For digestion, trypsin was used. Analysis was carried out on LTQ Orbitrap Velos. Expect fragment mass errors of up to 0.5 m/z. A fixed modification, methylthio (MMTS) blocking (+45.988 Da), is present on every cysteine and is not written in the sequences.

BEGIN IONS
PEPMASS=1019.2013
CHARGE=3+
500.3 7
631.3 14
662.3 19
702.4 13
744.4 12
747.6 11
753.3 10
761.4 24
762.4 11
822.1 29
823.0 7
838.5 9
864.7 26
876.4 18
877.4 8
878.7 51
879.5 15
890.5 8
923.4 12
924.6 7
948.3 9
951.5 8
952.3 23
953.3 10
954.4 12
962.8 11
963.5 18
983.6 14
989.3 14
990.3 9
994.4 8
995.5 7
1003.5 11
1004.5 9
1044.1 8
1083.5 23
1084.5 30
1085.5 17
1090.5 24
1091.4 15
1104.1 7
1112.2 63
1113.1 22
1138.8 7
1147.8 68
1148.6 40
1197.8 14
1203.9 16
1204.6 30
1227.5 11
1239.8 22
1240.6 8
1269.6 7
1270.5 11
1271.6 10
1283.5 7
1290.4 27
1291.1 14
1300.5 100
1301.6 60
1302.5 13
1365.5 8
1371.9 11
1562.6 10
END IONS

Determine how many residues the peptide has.
Length: 28 residues.

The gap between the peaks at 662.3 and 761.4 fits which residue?
A difference of 99.1 is observed; it matches valine (V), residue mass 99.1.

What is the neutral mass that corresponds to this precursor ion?
Neutral mass = 3 × (m/z − 1.00728) = 3054.582 Da.

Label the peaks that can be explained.
b6-H2O = 631.3, y6 = 662.3, b7-H2O or y7-NH3 = 744.4, b14(2+) = 747.6, y7 = 761.4, b15(2+) = 822.1, y8 = 876.4, y8 iso1 = 877.4, b16(2+) = 878.7, b9 = 890.5, y17(2+) = 962.8, b18(2+) = 983.6, y9 = 989.3, y9 iso1 = 990.3, b10 = 1003.5, y19(2+) = 1083.5, y10 = 1090.5, y10 iso1 = 1091.4, y20(2+) = 1112.2, y21-H2O(2+) = 1138.8, y21(2+) = 1147.8, b22(2+) = 1197.8, y22(2+) = 1204.6, y23(2+) = 1239.8, y12-NH3 = 1283.5, y24(2+) = 1290.4, y12 = 1300.5, y12 iso1 = 1301.6, y25(2+) = 1371.9

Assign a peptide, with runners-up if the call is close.
LSLYTALAGIKPHQCLPITLDVGTNNEK
Match confidence: 99%

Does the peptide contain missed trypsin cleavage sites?
Zero missed sites.

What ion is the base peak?
m/z 1300.5 is due to y12, that is, the last 12 residues (PITLDVGTNNEK), charge 1+.

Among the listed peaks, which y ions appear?
y6, y7, y8, y9, y10, y12, y17, y19, y20, y21, y22, y23, y24 and y25.

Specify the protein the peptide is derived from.
Malic enzyme (BEMITA_LOCUS8305, A0A9P0C904), residues 220 to 247.